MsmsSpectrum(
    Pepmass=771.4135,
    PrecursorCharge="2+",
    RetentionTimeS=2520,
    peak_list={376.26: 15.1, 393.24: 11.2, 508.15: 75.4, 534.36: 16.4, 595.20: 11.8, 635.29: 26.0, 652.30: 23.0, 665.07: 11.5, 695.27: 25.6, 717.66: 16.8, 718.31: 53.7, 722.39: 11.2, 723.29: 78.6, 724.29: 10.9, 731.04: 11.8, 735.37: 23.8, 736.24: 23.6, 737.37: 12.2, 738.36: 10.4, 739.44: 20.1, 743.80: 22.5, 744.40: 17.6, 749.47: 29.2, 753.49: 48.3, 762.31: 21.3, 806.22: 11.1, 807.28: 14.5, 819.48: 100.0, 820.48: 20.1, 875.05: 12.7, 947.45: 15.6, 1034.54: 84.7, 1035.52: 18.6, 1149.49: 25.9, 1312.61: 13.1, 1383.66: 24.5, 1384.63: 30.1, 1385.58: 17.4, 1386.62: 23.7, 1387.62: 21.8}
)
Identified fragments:
819.48 → y6
1034.54 → y9
723.29 → b5
508.15 → b2
635.29 → y4
1149.49 → y10
652.30 → b4
762.31 → precursor-H2O 2+
1035.52 → y9 M+1
534.36 → y3
947.45 → y8
376.26 → y1
595.20 → b3
722.39 → y5
393.24 → b1
724.29 → b5 M+1
Candidates: {"(tmt)-YDSGAPSTGTK(tmt)": "99%"}
PTMs: a TMT 6/10/11-plex tag on the N-terminus and a TMT 6/10/11-plex tag on K11
Calculated mass: 1540.8139 Da
Share of listed intensity explained: 51%
Protein: Nuclear receptor corepressor 2 (Ncor2, Q9WU42)
Location: 1429-1439
Organism: Mus musculus
Residues whose order the peaks leave open: G9-T10

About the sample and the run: The sample is from Mus musculus. Digestion enzyme: trypsin. MS instrument: Orbitrap Fusion Lumos | fragmentation: CID. MS2 resolution: low (0.5 m/z tolerance).